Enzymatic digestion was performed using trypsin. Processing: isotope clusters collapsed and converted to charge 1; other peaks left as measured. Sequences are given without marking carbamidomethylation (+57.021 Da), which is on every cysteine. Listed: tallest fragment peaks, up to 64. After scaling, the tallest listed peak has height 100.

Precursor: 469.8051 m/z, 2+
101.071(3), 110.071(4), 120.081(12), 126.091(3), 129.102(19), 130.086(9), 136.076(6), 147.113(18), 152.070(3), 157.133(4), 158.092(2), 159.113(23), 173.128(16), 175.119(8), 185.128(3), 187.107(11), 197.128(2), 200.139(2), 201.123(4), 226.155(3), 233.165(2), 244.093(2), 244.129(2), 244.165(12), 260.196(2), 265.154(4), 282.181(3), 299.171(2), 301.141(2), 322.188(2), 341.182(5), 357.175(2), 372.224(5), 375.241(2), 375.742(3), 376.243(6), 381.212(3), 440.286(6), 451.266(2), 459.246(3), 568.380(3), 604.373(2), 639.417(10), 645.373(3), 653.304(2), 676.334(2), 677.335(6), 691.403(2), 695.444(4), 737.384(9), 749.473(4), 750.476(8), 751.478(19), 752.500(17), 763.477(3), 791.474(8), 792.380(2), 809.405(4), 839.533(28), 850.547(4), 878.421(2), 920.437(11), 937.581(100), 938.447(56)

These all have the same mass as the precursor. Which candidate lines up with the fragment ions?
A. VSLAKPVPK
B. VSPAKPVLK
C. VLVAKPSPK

VSLAKPVPK, listed as A.

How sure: very high
Matched peaks:
mz,ion
147.113,y1
244.165,y2
440.286,y4
568.380,y5
639.417,y6
752.500,y7
839.533,y8
187.107,b2
695.444,b7
129.102,y1-H2O
130.086,y1-NH3
226.155,y2-H2O
282.181,b3-H2O
159.113,a2